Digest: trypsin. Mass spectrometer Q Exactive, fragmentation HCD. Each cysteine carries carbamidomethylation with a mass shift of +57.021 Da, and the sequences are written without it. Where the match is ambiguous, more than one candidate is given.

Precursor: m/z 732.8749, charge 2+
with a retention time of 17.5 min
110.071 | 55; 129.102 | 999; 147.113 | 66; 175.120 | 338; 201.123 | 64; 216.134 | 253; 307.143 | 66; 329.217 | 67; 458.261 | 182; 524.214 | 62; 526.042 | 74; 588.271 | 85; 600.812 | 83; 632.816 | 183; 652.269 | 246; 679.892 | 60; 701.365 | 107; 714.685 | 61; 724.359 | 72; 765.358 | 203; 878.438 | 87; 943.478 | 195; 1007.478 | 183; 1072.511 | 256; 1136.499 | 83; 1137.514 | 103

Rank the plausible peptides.
#1 LSKEELIQSM[Oxidation]DR 0.99

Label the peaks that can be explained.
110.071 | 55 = unassigned; 129.102 | 999 = unassigned; 147.113 | 66 = unassigned; 175.120 | 338 = y1; 201.123 | 64 = b2; 216.134 | 253 = unassigned; 307.143 | 66 = unassigned; 329.217 | 67 = b3; 458.261 | 182 = b4; 524.214 | 62 = y4; 526.042 | 74 = unassigned; 588.271 | 85 = y5-CH4SO; 600.812 | 83 = y10-CH4SO(2+); 632.816 | 183 = y10(2+); 652.269 | 246 = y5; 679.892 | 60 = unassigned; 701.365 | 107 = unassigned; 714.685 | 61 = unassigned; 724.359 | 72 = parent-NH3(2+); 765.358 | 203 = y6; 878.438 | 87 = y7; 943.478 | 195 = y8-CH4SO; 1007.478 | 183 = y8; 1072.511 | 256 = unassigned; 1136.499 | 83 = unassigned; 1137.514 | 103 = unassigned

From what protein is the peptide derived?
Nuclear receptor corepressor 1 (NCOR1, O75376), residues 176 to 187.

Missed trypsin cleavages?
Uncut after K3; total 1.